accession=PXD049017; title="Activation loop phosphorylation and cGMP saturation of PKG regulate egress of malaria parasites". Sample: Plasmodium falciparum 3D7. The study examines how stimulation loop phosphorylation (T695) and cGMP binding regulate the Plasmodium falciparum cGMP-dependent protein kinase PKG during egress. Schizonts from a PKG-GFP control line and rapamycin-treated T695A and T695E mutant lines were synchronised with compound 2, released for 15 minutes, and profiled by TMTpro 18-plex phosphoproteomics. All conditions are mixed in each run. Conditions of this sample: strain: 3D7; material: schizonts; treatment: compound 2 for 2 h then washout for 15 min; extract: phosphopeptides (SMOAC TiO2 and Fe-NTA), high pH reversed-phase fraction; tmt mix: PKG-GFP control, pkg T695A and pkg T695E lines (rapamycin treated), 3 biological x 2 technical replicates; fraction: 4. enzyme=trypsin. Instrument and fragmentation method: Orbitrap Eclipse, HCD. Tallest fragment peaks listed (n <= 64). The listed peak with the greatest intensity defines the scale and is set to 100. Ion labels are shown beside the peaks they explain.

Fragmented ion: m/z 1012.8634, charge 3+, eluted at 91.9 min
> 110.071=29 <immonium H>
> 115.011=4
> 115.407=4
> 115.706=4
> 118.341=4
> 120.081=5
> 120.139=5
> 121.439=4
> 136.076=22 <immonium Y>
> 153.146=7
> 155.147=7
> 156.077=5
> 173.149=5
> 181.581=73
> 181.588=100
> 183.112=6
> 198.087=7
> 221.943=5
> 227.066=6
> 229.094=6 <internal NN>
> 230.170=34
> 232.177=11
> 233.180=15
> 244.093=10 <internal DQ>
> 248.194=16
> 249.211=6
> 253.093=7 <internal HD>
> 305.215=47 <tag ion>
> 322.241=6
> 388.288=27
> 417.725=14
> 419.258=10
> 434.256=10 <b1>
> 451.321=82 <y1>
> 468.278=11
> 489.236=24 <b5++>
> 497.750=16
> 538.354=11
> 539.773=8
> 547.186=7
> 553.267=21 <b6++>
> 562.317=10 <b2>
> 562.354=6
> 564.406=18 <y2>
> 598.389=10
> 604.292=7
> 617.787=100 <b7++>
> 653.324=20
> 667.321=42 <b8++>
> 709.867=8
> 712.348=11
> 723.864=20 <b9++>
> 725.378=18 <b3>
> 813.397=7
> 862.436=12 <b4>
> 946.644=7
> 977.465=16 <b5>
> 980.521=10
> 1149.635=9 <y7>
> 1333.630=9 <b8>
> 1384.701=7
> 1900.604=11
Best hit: [TMTpro]-EQYHDQEVLLEAQNNDEILK[TMTpro], confident
Mods: a TMTpro tag on the N-terminus and a TMTpro tag on K20; Calculated mass: 3035.5697 Da; Error: -0.4 ppm; Share of listed intensity explained: 48%; Bonds covered: 12 of 19; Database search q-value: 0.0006; Species: Plasmodium falciparum; Neutral mass: 3035.568 Da; Residues whose order the peaks leave open: L10-Q13, N14-I18